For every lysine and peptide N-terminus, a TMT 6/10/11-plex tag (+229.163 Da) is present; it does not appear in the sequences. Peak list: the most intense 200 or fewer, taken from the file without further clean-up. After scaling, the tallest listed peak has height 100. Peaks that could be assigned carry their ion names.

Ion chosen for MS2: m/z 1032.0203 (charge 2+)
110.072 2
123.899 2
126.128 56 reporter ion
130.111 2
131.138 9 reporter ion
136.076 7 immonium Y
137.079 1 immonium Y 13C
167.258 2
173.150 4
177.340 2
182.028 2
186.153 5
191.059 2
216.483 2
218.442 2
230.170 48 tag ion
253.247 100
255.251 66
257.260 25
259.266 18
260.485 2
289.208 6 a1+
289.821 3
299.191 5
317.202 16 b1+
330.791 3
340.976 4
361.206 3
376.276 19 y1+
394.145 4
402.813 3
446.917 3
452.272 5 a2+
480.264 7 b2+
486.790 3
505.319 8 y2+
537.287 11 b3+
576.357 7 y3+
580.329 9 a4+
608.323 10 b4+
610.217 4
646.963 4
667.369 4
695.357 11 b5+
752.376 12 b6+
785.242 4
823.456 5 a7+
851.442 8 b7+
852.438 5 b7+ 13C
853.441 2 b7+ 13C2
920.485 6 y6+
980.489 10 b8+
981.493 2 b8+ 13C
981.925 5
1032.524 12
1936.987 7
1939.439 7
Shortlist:
#1 SYGASGVEYSEQAEK (high)
Modifications: only the fixed ones; Monoisotopic mass: 2062.0261 Da; Cleavages seen: 12 of 14; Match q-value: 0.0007; From protein: formate--tetrahydrofolate ligase (KIW84_066450, A0A9D4WI23); Protein positions: 593-607; Protein's organism: Pisum sativum; Observed mass: 2062.026 Da; Residues the ladder does not order: S10-Q12

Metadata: Organism(s): Lathyrus oleraceus subsp. oleraceus. Sample conditions: material: seed protein isolate. Peptides were produced with trypsin as the protease. Instrument: Q Exactive.